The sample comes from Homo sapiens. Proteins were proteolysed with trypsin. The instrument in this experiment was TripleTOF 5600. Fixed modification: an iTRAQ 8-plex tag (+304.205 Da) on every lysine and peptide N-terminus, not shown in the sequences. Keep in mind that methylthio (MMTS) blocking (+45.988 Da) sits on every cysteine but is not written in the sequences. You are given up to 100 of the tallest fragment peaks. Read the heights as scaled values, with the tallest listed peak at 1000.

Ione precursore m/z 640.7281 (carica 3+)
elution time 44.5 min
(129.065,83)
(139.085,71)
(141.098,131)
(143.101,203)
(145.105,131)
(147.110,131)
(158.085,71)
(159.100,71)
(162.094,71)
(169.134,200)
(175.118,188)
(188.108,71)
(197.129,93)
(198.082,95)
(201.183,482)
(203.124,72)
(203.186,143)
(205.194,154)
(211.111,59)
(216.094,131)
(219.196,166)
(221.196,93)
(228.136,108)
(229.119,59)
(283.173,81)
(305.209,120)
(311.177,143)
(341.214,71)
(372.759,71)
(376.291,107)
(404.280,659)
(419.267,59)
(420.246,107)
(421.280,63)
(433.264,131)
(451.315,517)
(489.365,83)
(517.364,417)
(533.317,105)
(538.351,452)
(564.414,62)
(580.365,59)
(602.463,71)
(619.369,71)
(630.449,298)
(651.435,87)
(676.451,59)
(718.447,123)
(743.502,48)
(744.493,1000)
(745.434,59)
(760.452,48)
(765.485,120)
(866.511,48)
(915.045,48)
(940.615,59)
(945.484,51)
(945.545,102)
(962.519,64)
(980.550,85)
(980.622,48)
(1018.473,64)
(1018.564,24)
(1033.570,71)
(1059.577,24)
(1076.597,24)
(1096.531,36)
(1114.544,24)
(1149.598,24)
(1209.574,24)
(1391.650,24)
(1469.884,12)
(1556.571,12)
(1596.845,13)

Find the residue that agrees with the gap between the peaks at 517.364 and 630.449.
Measured gap 113.085 versus residue mass 113.084: a match to leucine or isoleucine (L/I).

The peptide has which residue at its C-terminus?
K = lysine.

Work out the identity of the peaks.
ion	m/z
y1	451.315
y2	538.351
y3	651.435
y4	765.485
y5	866.511
y6	980.550
b1	404.280
b2	517.364
b3	630.449
b4	744.493
b6	940.615
b11	1469.884
a1	376.291
a2	489.365
a3	602.463
int. PV-CO	169.134
int. PV	197.129
int. LN	228.136

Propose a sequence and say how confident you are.
VILNPVNTNLSK
Chance of being right: 99%

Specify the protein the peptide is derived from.
Kinesin-like protein KIF13B (KIF13B, Q9NQT8), residues 35 to 46.

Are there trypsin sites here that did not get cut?
Zero.

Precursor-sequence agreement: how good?
Calculated m/z: 640.7294; error: -2.1 ppm.

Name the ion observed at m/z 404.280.
The ion b1 gives the peak at m/z 404.280; it corresponds to the first residue (V), charge 1+.